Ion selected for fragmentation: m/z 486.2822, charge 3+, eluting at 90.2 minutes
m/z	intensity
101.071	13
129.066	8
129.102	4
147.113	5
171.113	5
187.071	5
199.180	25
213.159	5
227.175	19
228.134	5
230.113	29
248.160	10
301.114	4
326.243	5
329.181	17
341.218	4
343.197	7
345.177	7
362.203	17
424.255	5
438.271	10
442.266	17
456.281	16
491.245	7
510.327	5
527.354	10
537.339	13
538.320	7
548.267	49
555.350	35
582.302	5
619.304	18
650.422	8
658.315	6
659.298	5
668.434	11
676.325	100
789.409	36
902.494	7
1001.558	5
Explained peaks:
101.071  imm(Q)
129.066  internal GA
129.102  y1-H2O+
147.113  y1+
171.113  internal LG
187.071  internal GE
199.180  a2+
213.159  internal VL
227.175  b2+
228.134  internal QV
230.113  internal TQ
248.160  y2+
301.114  internal GEN
326.243  internal VLL
329.181  internal TQV
341.218  internal QVL
343.197  internal LTQ
345.177  y3-NH3+
362.203  y3+
438.271  b4-H2O+
442.266  internal LTQV
456.281  b4+
491.245  y4+
527.354  a5+
537.339  b5-H2O+
538.320  b5-NH3+
548.267  y5+
555.350  b5+
619.304  y6+
650.422  b6-H2O+
658.315  y7-H2O+
659.298  y7-NH3+
668.434  b6+
676.325  y7+
789.409  y8+
902.494  y9+
1001.558  y10+
Leading candidate: LLTQVLLGAGENTK
Confidence: 99%
Other contenders: none close
Modified residues: none
Calculated mass: 1455.8297 Da
Protein: Plasma protease C1 inhibitor (SERPING1, P05155)
Location: 177-190
Stretches of unproven order: T3-Q4

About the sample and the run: Sample: Homo sapiens. Conditions of this sample: extract: depleted plasma, basic reversed-phase peptide fraction; fraction: 8. MS2 fragmentation method: HCD.